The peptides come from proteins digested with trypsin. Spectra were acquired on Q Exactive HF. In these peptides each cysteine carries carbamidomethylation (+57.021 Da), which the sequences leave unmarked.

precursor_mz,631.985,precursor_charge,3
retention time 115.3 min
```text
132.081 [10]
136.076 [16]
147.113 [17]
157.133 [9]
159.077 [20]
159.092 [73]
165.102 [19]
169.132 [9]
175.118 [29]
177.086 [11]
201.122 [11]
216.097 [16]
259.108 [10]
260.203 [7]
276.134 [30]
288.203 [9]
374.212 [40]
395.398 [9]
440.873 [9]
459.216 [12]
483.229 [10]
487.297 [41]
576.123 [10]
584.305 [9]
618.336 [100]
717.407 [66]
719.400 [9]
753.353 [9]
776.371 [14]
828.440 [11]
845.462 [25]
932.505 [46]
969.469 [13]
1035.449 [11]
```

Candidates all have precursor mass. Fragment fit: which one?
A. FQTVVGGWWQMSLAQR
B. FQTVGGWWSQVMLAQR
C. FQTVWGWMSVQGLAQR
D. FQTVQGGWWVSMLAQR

Choice B, FQTVGGWWSQVMLAQR. Number of matched b and y ions: 4 for A, 9 for B, 4 for C and 5 for D.

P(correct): 0.99
Assignments: 175.118 [y1], 374.212 [y3], 487.297 [y4], 618.336 [y5], 717.407 [y6], 845.462 [y7], 932.505 [y8], 276.134 [b2], 776.371 [b7], 828.440 [y7-NH3], 259.108 [b2-NH3], 201.122 [int(TV)], 216.097 [int(SQ)], 159.092 [Imm-W]